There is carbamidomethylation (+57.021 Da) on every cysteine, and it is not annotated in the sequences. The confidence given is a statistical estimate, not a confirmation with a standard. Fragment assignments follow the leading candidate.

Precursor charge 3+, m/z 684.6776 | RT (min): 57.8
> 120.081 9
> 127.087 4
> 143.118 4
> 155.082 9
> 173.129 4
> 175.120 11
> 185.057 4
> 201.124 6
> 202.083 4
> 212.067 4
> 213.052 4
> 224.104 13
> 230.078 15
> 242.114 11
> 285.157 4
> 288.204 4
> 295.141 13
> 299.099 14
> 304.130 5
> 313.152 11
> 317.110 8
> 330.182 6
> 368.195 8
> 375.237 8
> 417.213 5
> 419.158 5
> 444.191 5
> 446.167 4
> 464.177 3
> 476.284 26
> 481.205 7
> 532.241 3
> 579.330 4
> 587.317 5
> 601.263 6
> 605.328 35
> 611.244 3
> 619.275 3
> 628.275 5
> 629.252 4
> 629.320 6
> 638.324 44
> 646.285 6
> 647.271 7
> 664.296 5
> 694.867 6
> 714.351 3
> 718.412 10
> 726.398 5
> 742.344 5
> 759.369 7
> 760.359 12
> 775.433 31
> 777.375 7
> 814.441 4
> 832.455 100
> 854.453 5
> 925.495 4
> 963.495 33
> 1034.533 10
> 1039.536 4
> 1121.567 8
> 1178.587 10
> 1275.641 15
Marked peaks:
mz,ion
120.081,F immonium
127.087,internal PG-CO
155.082,internal PG
173.129,internal SL-CO
175.120,y1
201.124,internal SL
202.083,a2
212.067,b2-H2O
213.052,b2-NH3
224.104,internal PGS-H2O
230.078,b2
242.114,internal PGS
288.204,y2
299.099,b3-H2O
313.152,internal PGSA
317.110,b3
375.237,y3
444.191,internal PGSAM
446.167,b4-H2O
464.177,b4
476.284,y4
587.317,y5-H2O
605.328,y5
629.320,y13-H2O++
638.324,y13++
646.285,b6-H2O
647.271,b6-NH3
664.296,b6
694.867,y14++
718.412,y6
759.369,b7-H2O
760.359,b7-NH3
775.433,y7
777.375,b7
814.441,y8-H2O
832.455,y8
963.495,y9
1034.533,y10
1121.567,y11
1178.587,y12
1275.641,y13
First choice: NN(+0.98)SFSLLPGSAMGGLETSLR 60%; or N(+0.98)NSFSLLPGSAMGGLETSLR 35%
The peaks do not settle the modification site.
From protein: Transforming growth factor beta activator LRRC32 (LRRC32, Q14392)
Protein's organism: Homo sapiens

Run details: Organism of origin: Homo sapiens. Proteins were subjected to digestion with trypsin. Fragmentation by HCD.